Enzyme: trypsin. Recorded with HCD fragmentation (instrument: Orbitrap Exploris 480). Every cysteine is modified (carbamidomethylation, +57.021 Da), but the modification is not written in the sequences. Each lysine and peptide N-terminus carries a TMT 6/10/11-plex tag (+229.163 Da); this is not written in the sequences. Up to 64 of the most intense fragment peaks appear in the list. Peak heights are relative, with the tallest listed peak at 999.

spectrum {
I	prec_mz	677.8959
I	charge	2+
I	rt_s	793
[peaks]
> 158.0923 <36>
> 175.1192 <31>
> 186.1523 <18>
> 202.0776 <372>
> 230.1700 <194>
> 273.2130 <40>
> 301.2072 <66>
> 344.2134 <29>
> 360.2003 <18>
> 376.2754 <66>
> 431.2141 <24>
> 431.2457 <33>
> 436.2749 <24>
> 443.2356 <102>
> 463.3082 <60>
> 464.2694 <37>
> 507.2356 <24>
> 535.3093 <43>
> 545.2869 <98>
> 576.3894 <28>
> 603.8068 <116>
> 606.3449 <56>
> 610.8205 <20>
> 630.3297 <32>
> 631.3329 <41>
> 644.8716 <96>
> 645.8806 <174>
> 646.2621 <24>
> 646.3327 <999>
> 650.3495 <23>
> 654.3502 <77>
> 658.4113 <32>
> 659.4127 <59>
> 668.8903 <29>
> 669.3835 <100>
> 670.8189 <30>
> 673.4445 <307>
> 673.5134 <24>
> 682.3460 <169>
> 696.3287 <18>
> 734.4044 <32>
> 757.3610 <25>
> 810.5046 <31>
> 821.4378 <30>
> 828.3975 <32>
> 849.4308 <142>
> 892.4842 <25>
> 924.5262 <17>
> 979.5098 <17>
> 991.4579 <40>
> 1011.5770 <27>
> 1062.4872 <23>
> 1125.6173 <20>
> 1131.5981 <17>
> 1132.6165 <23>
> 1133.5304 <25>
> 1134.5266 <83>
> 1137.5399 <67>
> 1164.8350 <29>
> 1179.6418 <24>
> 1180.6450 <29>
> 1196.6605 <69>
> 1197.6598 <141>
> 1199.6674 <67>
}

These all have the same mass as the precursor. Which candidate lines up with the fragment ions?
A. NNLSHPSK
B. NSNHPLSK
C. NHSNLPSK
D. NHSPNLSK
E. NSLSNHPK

B. Matching the b and y ions to the spectrum gives 6 for A, 12 for B, 8 for C, 7 for D and 5 for E.

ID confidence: 99%
Ion assignments:
376.2754: y1+
463.3082: y2+
576.3894: y3+
673.4445: y4+
810.5046: y5+
1011.5770: y7+
344.2134: b1+
431.2457: b2+
545.2869: b3+
682.3460: b4+
892.4842: b6+
979.5098: b7+
654.3502: a4+
668.8903: parent-H2O++
669.3835: parent-NH3++
230.1700: whole tag